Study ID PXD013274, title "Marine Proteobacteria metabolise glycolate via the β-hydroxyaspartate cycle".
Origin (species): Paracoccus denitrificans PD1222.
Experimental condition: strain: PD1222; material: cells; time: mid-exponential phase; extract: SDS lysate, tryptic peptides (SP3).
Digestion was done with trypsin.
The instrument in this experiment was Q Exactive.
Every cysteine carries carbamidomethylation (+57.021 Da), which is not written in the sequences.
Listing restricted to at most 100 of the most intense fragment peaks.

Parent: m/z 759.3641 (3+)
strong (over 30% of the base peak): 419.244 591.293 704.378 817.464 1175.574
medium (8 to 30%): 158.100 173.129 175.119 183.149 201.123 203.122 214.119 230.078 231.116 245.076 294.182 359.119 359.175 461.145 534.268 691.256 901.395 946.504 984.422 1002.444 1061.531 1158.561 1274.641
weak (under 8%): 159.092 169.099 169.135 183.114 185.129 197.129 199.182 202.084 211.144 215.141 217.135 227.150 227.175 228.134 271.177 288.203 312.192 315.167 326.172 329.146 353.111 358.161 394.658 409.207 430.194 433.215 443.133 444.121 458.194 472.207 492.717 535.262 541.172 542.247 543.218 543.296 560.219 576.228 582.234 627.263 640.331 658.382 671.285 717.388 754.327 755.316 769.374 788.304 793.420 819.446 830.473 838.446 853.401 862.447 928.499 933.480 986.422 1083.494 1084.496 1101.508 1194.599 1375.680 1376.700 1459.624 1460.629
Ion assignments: {"y1": 175.119, "y2": 288.203, "y3": 419.244, "y4": 534.268, "y5": 591.293, "y6": 704.378, "y7": 817.464, "y8": 946.504, "y9": 1061.531, "y10": 1175.574, "y11": 1274.641, "y12": 1375.680, "y14 2+": 793.420, "b2": 231.116, "b3": 359.175, "b5": 576.228, "b6": 691.256, "b7": 788.304, "b8": 901.395, "b9": 1002.444, "b10": 1101.508, "b13": 1459.624, "y2-NH3": 271.177, "y8-H2O": 928.499, "b9-H2O": 984.422, "b10-H2O": 1083.494, "a2": 203.122, "TV-CO internal": 173.129, "TV-H2O internal": 183.114, "PL-CO internal": 183.149, "LT-H2O internal": 197.129, "LL-CO internal": 199.182, "TV internal": 201.123, "ND-CO internal": 202.084, "PL internal": 211.144, "VN internal": 214.119, "LT internal": 215.141, "LL internal": 227.175, "VQ internal": 228.134, "ND internal": 230.078, "DE internal": 245.076, "PLT-H2O internal": 294.182, "PLT internal": 312.192, "TVN internal": 315.167, "DPL internal": 326.172, "VND internal": 329.146, "DEL internal": 358.161, "NDE internal": 359.119, "TVND internal": 430.194, "QGCD internal": 461.145, "NDEL internal": 472.207, "PLTVND internal": 640.331, "b10-H2O M+1": 1084.496, "b13 M+1": 1460.629}
Candidates, best first:
1. MVQGCDPLTVNDELLGDMLR | 99%
PTMs: only the fixed ones
Chemical formula: C94H158N26O33S3
Precursor error: +2.5 ppm
Share of listed intensity explained: 84%
Backbone bonds with an ion: 17 of 19
From protein: Short-chain dehydrogenase/reductase SDR (Pden_1754, A1B2V7)
Position in protein: 94-113
Taxon: Paracoccus denitrificans
Measured neutral mass: 2275.070 Da
Order taken from the database: M1-V2, G4-C5